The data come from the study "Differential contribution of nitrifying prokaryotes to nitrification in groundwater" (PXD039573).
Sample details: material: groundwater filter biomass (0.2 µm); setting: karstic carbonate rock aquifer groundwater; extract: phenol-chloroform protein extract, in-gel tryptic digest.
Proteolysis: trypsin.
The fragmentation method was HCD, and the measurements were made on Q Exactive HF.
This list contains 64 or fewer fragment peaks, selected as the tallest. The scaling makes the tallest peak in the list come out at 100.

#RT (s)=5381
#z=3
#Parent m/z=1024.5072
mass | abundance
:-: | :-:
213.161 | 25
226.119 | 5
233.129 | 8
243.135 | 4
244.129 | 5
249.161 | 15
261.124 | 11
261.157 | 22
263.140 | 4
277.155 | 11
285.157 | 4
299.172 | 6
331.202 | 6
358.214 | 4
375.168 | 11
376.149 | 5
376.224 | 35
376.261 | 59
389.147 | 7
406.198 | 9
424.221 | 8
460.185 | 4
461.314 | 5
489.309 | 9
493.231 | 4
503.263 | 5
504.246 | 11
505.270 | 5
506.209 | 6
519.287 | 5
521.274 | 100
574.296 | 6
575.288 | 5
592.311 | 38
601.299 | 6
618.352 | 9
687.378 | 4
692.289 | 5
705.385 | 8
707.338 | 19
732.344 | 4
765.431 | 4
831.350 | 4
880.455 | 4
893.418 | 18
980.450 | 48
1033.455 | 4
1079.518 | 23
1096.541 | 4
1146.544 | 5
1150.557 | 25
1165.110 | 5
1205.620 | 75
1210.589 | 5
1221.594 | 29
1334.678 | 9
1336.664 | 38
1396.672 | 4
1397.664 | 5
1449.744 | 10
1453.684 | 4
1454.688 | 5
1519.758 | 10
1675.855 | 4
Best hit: LVFVE[Methyl]SPYM[Oxidation]NWGVGQLAAVSWDAPYNK
Chance of being right: 0.80
Alternatives: something unlisted (0.20)
Explained peaks: y2 261.157; y3 424.221; y4 521.274; y5 592.311; y6 707.338; y7 893.418; y8 980.450; y9 1079.518; y10 1150.557; y11 1221.594; y12 1334.678; y14 1519.758; y16 1675.855; b2 213.161; b9 1096.541; b10 1210.589; b11 1396.672; b12 1453.684; y2-NH3 244.129; y4-H2O 503.263; y4-NH3 504.246; y5-NH3 575.288; internal PY-CO 233.129; internal VE[Methyl] 243.135; internal PY 261.124; internal VGQ 285.157; internal GQL 299.172; internal PYN 375.168; internal SWD 389.147; internal SWDA 460.185; b11 13C 1397.664; b12 13C 1454.688